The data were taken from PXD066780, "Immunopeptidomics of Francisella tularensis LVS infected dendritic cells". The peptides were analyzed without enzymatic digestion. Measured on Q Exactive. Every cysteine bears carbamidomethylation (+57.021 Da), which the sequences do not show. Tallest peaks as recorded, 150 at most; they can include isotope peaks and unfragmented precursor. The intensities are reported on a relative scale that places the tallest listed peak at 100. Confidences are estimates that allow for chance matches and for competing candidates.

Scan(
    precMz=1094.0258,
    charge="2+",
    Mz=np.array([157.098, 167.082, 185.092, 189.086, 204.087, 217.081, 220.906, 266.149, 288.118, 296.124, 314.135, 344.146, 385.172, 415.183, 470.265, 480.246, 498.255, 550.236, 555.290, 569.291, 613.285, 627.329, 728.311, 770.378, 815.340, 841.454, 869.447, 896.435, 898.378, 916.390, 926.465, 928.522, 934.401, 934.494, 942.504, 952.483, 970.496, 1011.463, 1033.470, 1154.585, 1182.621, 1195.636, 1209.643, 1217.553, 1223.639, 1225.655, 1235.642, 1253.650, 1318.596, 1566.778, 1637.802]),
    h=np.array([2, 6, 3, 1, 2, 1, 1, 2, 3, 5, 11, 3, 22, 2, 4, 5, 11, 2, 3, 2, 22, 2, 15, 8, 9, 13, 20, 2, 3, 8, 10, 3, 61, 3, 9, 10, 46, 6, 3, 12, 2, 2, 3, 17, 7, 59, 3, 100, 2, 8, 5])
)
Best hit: APETRSQVTPSVPSEALDDST (good)
Modified residues: none
Calculated mass: 2186.0339 Da
Explained intensity: 86%
Stretches of unproven order: A1-R5, S6-Q7, P10-S11, P13-E15, L17-T21
Matched peaks: 550.236 y5, 934.401 y9, 1033.470 y10, 1217.553 y12, 1318.596 y13, 555.290 b5, 770.378 b7, 869.447 b8, 970.496 b9, 1154.585 b11, 1253.650 b12, 627.329 b12(2+), 1566.778 b15, 1637.802 b16, 189.086 y2-H2O, 916.390 y9-H2O, 952.483 b9-H2O, 1235.642 b12-H2O, 841.454 a8, 942.504 a9, 1225.655 a12, 157.098 int(PS-CO), 167.082 int(PS-H2O), 185.092 int(PS), 217.081 int(SE), 288.118 int(SEA), 296.124 int(PSE-H2O), 314.135 int(PSE), 344.146 int(LDD), 385.172 int(PSEA), 415.183 int(ALDD), 498.255 int(PSEAL), 613.285 int(PSEALD)